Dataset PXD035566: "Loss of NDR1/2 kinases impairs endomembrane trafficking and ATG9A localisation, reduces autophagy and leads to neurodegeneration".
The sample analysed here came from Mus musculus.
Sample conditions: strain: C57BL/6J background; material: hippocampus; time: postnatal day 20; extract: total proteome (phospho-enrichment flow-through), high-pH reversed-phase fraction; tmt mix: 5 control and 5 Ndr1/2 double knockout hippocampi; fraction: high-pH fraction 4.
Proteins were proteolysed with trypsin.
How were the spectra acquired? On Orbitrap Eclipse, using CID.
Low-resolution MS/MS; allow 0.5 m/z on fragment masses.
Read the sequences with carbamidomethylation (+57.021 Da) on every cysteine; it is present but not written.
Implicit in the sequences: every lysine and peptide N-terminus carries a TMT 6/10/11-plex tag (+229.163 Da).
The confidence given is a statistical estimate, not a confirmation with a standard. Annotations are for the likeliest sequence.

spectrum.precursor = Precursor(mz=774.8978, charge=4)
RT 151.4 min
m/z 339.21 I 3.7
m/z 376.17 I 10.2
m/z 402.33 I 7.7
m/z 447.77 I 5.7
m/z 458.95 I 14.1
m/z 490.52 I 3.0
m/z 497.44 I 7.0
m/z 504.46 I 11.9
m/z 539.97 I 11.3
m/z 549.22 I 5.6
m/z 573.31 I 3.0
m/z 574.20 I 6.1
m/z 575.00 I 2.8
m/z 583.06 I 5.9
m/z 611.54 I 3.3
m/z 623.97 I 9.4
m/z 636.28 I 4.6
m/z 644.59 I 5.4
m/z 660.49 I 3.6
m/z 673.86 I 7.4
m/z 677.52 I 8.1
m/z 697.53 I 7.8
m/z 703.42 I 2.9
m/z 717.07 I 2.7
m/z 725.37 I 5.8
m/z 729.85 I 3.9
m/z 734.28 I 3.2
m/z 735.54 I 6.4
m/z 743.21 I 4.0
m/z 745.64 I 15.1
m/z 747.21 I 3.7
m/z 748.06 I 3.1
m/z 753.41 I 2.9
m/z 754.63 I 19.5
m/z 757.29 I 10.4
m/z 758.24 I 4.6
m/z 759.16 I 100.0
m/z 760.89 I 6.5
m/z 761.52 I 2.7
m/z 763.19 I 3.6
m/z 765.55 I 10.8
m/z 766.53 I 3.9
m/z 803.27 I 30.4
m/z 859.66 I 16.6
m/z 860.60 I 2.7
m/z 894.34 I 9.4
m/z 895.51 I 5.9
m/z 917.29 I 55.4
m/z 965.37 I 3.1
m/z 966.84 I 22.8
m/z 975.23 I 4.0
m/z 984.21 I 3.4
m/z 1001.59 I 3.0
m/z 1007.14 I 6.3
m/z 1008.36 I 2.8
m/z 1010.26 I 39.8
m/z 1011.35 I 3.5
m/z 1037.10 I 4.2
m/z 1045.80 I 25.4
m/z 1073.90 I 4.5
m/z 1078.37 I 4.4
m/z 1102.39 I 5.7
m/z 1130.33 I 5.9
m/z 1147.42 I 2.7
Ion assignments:
ion	m/z
b_2	402.33
b_7^2	504.46
b_8^2	539.97
b_3	549.22
b_4	677.52
y_6	725.37
b_5	734.28
y_13^2	745.64
y_14^2	803.27
y_15^2	859.66
b_6	894.34
b_6 M+1	895.51
y_16^2	917.29
y_17^2	966.84
y_18^2	1010.26
y_19^2	1045.80
b_19^2	1130.33
Candidate sequences:
* DGFQGCLASVDLN[+0.9840]GRLPDLINDALHR, probability 90%
Formula: C130[13C]4H215N38[15N]O43S
Calculated monoisotopic mass: 3095.5661 Da
Bonds covered: 14 of 25
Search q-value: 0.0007